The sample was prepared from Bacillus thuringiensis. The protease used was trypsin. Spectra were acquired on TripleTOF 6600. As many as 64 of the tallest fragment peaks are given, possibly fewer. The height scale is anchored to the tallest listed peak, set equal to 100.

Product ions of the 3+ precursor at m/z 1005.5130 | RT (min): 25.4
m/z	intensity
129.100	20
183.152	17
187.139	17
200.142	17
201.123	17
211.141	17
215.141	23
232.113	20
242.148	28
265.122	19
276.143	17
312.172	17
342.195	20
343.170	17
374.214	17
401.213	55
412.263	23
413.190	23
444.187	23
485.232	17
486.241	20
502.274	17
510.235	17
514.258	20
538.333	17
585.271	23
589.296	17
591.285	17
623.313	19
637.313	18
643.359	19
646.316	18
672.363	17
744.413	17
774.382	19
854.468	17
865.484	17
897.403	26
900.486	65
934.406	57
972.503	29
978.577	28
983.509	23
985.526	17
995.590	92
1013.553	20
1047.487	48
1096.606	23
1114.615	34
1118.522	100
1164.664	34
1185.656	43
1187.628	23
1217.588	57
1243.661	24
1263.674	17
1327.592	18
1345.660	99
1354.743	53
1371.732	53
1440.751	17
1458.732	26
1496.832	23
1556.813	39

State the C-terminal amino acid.
R, arginine.

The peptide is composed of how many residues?
Peptide length = 28 residues.

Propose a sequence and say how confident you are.
TIEGLQGNLGLFQNAIQVAIC[+57.0215]QGSTPER
Probability: 99%
Other candidates: none

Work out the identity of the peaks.
1118.522 -> y_10; 1345.660 -> y_12; 1217.588 -> y_11; 934.406 -> y_8; 401.213 -> y_3; 1371.732 -> b_13; 1047.487 -> y_9; 1556.813 -> b_15; 1458.732 -> y_13; 1243.661 -> b_12; 215.141 -> b_2; 983.509 -> b_10; 1096.606 -> b_11; 774.382 -> y_7; 646.316 -> y_6; 1440.751 -> y_13-18; 485.232 -> y_4-17; 589.296 -> y_5

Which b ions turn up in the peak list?
b2, b10, b11, b12, b13 and b15.

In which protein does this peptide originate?
Pesticidal crystal protein Cry5Ba (cry5Ba, Q45712), residues 143 to 170.

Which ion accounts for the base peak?
Assignment for m/z 1118.522: y_10, i.e. the last 10 residues (AICQGSTPER), charge 1+.

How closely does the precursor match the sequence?
From the calculated m/z, 1005.5170, an error of -4.0 ppm follows.